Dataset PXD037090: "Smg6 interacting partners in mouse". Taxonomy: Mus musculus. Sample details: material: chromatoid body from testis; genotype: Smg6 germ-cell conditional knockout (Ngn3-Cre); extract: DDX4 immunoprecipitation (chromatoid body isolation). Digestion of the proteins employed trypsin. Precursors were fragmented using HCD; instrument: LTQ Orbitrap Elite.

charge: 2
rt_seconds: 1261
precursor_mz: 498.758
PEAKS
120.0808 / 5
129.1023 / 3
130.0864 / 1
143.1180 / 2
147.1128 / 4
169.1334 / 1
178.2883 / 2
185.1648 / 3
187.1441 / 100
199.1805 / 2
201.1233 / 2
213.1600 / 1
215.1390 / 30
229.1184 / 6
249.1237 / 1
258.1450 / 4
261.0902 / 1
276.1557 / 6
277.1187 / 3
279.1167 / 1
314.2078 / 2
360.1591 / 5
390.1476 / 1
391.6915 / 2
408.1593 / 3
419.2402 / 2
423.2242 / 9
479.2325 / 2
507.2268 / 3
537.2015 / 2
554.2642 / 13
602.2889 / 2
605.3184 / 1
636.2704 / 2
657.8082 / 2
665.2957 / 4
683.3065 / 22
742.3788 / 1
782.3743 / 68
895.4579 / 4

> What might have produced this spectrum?
TLVEMFEK
Estimated confidence: 99%

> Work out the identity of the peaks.
  120.08 Imm-F
  129.10 y1-H2O
  130.09 y1-NH3
  147.11 y1
  185.16 internal-LV-CO
  187.14 a2
  201.12 internal-VE-CO
  213.16 internal-LV
  215.14 b2
  229.12 internal-VE
  249.12 internal-FE-CO
  258.15 y2-H2O
  261.09 internal-EM
  276.16 y2
  277.12 internal-FE
  279.12 internal-MF
  314.21 b3
  360.16 internal-VEM
  390.15 internal-EMF-H2O
  391.69 y6 2+
  408.16 internal-EMF
  423.22 y3
  507.23 internal-VEMF
  537.20 internal-EMFE
  554.26 y4
  665.30 y5-H2O
  683.31 y5
  782.37 y6
  895.46 y7